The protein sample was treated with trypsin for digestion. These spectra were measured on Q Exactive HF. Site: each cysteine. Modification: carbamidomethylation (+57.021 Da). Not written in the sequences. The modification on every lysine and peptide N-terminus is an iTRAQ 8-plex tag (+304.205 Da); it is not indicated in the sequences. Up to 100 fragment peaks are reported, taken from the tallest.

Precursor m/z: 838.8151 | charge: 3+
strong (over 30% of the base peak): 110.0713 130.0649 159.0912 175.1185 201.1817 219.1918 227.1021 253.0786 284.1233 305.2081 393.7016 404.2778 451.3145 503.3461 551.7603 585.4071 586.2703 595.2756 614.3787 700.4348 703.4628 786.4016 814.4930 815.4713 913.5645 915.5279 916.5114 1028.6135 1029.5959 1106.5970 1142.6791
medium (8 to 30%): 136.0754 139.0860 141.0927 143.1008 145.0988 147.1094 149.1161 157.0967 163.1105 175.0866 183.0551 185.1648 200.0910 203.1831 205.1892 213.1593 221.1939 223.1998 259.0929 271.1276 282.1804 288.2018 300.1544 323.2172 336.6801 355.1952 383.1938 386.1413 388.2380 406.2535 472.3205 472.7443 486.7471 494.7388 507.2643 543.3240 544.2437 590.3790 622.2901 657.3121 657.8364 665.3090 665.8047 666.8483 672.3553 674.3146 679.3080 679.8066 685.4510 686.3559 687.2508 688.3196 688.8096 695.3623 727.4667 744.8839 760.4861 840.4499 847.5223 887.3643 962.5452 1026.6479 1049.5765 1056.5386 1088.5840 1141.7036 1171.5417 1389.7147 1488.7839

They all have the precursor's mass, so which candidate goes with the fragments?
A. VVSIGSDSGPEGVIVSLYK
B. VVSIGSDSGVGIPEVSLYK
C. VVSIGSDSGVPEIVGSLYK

A
Match counts for b and y ions: 17 for A, 14 for B and 13 for C.

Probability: 0.99
Explained peaks: 451.3145 y1 +K, 614.3787 y2 +Y, 727.4667 y3 +L, 814.4930 y4 +S, 913.5645 y5 +V, 1026.6479 y6 +I, 404.2778 b1 +V, 503.3461 b2 +V, 590.3790 b3 +S, 703.4628 b4 +I, 760.4861 b5 +G, 847.5223 b6 +S, 962.5452 b7 +D, 1049.5765 b8 +S, 1106.5970 b9 +G, 1389.7147 b12 +PEG, 1488.7839 b13 +V, 685.4510 b4-H2O, 1088.5840 b9-H2O, 284.1233 internal-GPE, 383.1938 internal-PEGV, 136.0754 imm. Y